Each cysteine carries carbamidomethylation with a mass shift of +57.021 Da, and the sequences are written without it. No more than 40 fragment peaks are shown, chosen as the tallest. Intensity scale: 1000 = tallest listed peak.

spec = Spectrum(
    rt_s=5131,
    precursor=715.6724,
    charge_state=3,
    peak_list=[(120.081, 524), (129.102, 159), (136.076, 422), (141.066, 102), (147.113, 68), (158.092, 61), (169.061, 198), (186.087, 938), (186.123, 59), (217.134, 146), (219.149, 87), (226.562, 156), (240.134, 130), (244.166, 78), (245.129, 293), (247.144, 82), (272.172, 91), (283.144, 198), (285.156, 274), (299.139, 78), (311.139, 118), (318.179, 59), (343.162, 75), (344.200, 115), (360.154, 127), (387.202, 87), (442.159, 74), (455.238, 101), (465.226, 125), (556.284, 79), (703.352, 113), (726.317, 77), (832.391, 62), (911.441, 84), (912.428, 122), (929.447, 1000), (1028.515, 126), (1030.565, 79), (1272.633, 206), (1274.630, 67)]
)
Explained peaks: y(1) (147.113) | y(3) (318.179) | y(4) (455.238) | y(5) (556.284) | y(6) (703.352) | y(7) (832.391) | y(8) (929.447) | y(8)^2 (465.226) | y(9) (1028.515) | y(11) (1272.633) | b(2) (186.087) | b(3) (285.156) | y(1)-H2O (129.102) | y(2)-H2O (186.123) | y(8)-H2O (911.441) | y(8)-NH3 (912.428) | b(2)-NH3 (169.061) | a(2) (158.092) | internal PF-CO (217.134) | internal VF-CO (219.149) | internal PF (245.129) | internal VF (247.144) | internal FY-CO (283.144) | internal FY (311.139) | internal DPF (360.154) | internal YYD (442.159) | internal PEFTHN (726.317) | F immonium (120.081) | Y immonium (136.076)
Rank 1: ANVFYYDPFVPEFTHNGK
ID confidence: secure
Calculated mass: 2144.0003 Da
Bonds covered: 11 of 17
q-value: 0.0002
Protein: Nucleotide sugar dehydrogenase (Ferpe_0090, H9U9Q9)
Neutral mass: 2143.995 Da

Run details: The sample was taken from Fervidobacterium pennivorans DSM 9078. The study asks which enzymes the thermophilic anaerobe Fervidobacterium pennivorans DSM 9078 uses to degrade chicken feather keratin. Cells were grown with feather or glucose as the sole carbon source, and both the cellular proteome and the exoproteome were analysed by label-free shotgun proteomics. The proteins underwent trypsin digestion. Instrument for these spectra: Orbitrap Exploris 480.